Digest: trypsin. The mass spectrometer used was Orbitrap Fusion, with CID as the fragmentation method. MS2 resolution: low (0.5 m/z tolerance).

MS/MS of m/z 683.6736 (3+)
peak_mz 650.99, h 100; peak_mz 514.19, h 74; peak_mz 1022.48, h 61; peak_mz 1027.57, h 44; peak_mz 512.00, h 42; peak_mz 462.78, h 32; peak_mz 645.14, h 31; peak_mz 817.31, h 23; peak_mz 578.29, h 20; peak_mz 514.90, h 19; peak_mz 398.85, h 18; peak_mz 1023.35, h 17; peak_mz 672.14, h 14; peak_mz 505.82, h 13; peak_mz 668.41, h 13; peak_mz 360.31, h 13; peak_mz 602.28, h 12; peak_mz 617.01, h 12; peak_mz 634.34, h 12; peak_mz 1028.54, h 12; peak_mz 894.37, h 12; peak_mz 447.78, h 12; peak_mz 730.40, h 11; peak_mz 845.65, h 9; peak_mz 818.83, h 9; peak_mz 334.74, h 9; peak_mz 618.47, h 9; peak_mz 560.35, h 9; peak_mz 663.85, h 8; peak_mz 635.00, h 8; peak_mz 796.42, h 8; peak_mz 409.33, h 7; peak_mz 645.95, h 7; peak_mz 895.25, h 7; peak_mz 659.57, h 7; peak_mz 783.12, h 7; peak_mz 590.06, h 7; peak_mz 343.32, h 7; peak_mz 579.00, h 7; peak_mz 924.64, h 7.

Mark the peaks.
343.32 is y3-NH3; 360.31 is y3; 409.33 is y7++; 447.78 is b5++; 514.19 is y9++; 560.35 is b7++; 578.29 is y10++; 602.28 is y5; 617.01 is b8++; 650.99 is precursor-H3PO4+++; 668.41 is b4-H3PO4; 730.40 is y6; 817.31 is y7; 845.65 is b12++; 894.37 is b5; 895.25 is b5 M+1; 924.64 is b6-H3PO4; 1022.48 is b6; 1023.35 is b6 M+1; 1027.57 is y9; 1028.54 is y9 M+1

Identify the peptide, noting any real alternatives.
[TMT6plex]-QQS[Phospho]LQQPLSQNQQGR (almost certain, 99%)

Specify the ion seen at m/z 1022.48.
m/z 1022.48 = b6; the first 6 residues (QQSLQQ), charge 1+.

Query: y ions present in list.
y3, y5, y6, y7, y9 and y10.